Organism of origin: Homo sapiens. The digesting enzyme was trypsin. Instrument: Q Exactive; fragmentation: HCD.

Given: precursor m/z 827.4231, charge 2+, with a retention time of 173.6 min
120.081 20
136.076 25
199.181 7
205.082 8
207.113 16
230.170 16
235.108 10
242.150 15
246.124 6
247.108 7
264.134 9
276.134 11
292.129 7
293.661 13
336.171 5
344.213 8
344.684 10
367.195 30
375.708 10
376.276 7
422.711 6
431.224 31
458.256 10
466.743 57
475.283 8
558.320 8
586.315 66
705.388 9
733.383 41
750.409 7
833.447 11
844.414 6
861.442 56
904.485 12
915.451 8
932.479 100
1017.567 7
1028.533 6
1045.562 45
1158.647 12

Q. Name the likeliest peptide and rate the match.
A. [+229.1629]-NNQFQALLQYAD
P(correct): 99%
Alternative assignments: none

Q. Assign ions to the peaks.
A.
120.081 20 immonium F
136.076 25 immonium Y
199.181 7 n/a
205.082 8 y2
207.113 16 int YA-CO
230.170 16 cleaved tag
235.108 10 int YA
242.150 15 int LQ
246.124 6 n/a
247.108 7 n/a
264.134 9 int QY-CO
276.134 11 int QF
292.129 7 int QY
293.661 13 n/a
336.171 5 n/a
344.213 8 b1
344.684 10 n/a
367.195 30 n/a
375.708 10 n/a
376.276 7 n/a
422.711 6 n/a
431.224 31 n/a
458.256 10 b2
466.743 57 n/a
475.283 8 n/a
558.320 8 a3
586.315 66 b3
705.388 9 a4
733.383 41 b4
750.409 7 n/a
833.447 11 a5
844.414 6 b5-NH3
861.442 56 b5
904.485 12 a6
915.451 8 b6-NH3
932.479 100 b6
1017.567 7 a7
1028.533 6 b7-NH3
1045.562 45 b7
1158.647 12 b8

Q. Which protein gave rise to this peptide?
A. Polypyrimidine tract-binding protein 3 (PTBP3, O95758), residues 217 to 228; the same sequence is also encoded elsewhere (other genes: 1).

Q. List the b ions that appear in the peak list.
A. b1, b2, b3, b4, b5, b6, b7 and b8.

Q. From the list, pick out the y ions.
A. y2.